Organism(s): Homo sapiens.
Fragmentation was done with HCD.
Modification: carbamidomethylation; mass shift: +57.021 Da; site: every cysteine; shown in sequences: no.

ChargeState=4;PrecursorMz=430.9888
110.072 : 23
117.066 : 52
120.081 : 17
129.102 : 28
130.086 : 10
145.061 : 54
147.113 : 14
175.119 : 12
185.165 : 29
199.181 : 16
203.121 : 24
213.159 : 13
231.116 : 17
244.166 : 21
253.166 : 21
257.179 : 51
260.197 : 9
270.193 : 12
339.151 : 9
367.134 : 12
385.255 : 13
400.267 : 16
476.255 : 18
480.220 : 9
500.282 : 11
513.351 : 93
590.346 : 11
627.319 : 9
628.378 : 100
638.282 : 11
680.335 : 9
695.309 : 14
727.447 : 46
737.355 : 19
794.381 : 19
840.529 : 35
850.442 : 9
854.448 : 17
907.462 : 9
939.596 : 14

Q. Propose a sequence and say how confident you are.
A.
  SGGTDNHLVLVDLRPK (prob. 99%)

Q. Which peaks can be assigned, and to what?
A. imm H at 110.07, a2 at 117.07, y1-H2O at 129.10, y1-NH3 at 130.09, b2 at 145.06, y1 at 147.11, int LV-CO at 185.17, int LV at 213.16, y2 at 244.17, y4++ at 257.18, int LR at 270.19, int DNH at 367.13, y3 at 400.27, int DNHL at 480.22, y4 at 513.35, y5 at 628.38, y6 at 727.45, y7 at 840.53, y8 at 939.60